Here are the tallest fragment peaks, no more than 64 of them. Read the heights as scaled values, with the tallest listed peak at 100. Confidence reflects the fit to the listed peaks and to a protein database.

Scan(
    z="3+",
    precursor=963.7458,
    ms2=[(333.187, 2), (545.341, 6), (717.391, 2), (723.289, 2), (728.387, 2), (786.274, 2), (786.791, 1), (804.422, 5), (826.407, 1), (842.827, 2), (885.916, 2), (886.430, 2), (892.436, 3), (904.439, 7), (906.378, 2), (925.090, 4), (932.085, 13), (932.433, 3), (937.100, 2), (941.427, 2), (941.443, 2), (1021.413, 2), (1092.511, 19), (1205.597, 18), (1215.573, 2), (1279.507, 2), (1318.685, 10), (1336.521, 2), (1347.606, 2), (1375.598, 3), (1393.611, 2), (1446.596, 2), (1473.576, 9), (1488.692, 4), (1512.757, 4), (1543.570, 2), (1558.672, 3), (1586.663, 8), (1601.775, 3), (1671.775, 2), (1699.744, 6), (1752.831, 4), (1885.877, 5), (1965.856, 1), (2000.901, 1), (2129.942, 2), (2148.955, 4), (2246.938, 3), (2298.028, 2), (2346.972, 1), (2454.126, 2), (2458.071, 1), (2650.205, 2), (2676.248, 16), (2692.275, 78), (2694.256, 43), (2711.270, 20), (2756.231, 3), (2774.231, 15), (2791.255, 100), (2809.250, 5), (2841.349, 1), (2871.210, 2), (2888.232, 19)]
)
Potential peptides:
1. RT[Phospho]RS[Phospho]VEDDEEGHLIC[Carbamidomethyl]QSGDVLSAR [firm]
Modified residues: phosphorylation on T2, phosphorylation on S4 and carbamidomethylation on C15
Molecular formula: C109H183N37O49P2S
Precursor error: -0.2 ppm
Protein match: Dual specificity protein kinase CLK1 (CLK1, P49759)
Protein positions: 137-160
Organism: Homo sapiens
Measured neutral mass: 2888.216 Da
Residues the ladder does not order: R1-V5, G11-H12, C15-Q16, G18-D19, V20-L21, S22-R24
Explained peaks: y10 (1092.511), y11 (1205.597), y12 (1318.685), b12-H3PO4 (1473.576), b13-H3PO4 (1586.663), b14-H3PO4 (1699.744), y5 (545.341), y8 (804.422), y17 (1885.877), y16-H2O (1752.831), y14 (1512.757), b19-H3PO4 (2246.938), y7 (717.391), b8-H3PO4 (1021.413), b12^2+ (786.274), y22-H3PO4 (2454.126), b11-H3PO4 (1336.521), b10-H3PO4 (1279.507), y19 (2129.942), y21-H3PO4 (2298.028), b13^2+ (842.827), y3 (333.187), b7-H3PO4 (906.378), y16^2+ (885.916), y18 (2000.901)

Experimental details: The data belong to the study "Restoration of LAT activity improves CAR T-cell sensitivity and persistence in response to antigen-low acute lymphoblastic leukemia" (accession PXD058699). The sample was taken from Homo sapiens. The protease here was trypsin. The measurements were made on Q Exactive HF-X. The peak lists were processed by MaxQuant, which moves fragments of known charge to their 1+ m/z.